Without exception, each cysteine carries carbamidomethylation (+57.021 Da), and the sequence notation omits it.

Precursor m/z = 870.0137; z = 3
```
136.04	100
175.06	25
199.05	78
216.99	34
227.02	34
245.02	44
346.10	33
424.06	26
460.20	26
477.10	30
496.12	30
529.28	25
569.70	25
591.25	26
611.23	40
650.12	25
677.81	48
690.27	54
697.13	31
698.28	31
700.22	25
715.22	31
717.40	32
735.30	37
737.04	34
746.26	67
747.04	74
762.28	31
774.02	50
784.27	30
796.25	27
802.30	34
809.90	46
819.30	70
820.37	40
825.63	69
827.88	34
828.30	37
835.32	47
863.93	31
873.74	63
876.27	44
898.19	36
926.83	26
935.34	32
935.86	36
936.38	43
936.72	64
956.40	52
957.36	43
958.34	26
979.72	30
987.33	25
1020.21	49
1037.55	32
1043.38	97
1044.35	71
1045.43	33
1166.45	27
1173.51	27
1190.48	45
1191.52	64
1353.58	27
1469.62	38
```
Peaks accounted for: y1 +R 175.06 | y5 690.27 | y6 +E 819.30 | y7 +H 956.40 | y8 +S 1043.38 | y9 +F 1190.48 | y10 +Y 1353.58 | y11²⁺ +D 735.30 | y12²⁺ +W 828.30 | y15²⁺ +GSA 935.86 | b2 +ED 245.02 | b7 796.25 | b2-H2O 227.02 | b4-H2O 477.10 | a2 216.99 | y15-NH3²⁺ or y15-H2O²⁺ 926.83 | y19-H2O²⁺ or y9-NH3 1173.51 | immonium Y 136.04 | y6 13C 820.37 | y8 13C 1044.35
Assignment: EDYSEDGSAWDYFSHEQSHYR
Posterior probability: 0.99
Chemical formula: C114H146N30O42
Theoretical neutral mass: 2607.0211 Da
Error: -0.7 ppm
Intensity explained: 35%
Bond coverage: 12 of 20
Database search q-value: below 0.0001
Source protein: Uncharacterized protein (Tery_1943, Q113X7)
Position in protein: 45-65
Measured neutral mass: 2607.019 Da

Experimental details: Taxon: Trichodesmium erythraeum IMS101. Conditions of this sample: strain: IMS101. Protease for the digest: trypsin. The mass spectrometer was Orbitrap Fusion. Expect fragment mass errors of up to 0.5 m/z.